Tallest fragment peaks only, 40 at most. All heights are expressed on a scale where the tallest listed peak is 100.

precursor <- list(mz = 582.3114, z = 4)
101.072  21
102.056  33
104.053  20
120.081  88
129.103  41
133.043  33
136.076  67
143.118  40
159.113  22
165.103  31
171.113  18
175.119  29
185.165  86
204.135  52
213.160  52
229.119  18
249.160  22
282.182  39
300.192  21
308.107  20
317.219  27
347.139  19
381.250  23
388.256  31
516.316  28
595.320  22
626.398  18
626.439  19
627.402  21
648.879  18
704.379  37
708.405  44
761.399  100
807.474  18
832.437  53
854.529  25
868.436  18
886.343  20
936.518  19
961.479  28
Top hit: VLSVC(cam)PSNKPAIVEAGGMQALGK - 0.90
PTMs: carbamidomethylation on C5
Calculated mass: 2325.2185 Da
Error: -0.8 ppm
Bond coverage: 10 of 22
Protein's organism: Homo sapiens
Peak assignments: 204.135 is y2; 317.219 is y3; 159.113 is y3^2+; 388.256 is y4; 516.316 is y5; 704.379 is y7; 761.399 is y8; 832.437 is y9; 961.479 is y10; 213.160 is b2; 300.192 is b3; 129.103 is y1-H2O; 282.182 is b3-H2O; 381.250 is b4-H2O; 185.165 is a2; 143.118 is int(LG-CO); 171.113 is int(LG); 229.119 is int(VE); 347.139 is int(SVC(cam)); 595.320 is int(PSNKPA); 101.072 is imm. Q; 102.056 is imm. E; 104.053 is imm. M; 133.043 is imm. C(cam)

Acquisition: Taxonomy: Homo sapiens. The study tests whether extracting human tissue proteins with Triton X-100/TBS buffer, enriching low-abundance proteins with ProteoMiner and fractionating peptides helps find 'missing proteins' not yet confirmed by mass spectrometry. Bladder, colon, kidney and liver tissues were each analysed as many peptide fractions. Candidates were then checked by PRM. The sample: material: bladder tissue; method: LC-MS/MS, Q Exactive HF. The digestion used trypsin. The peptide ions were fragmented by HCD.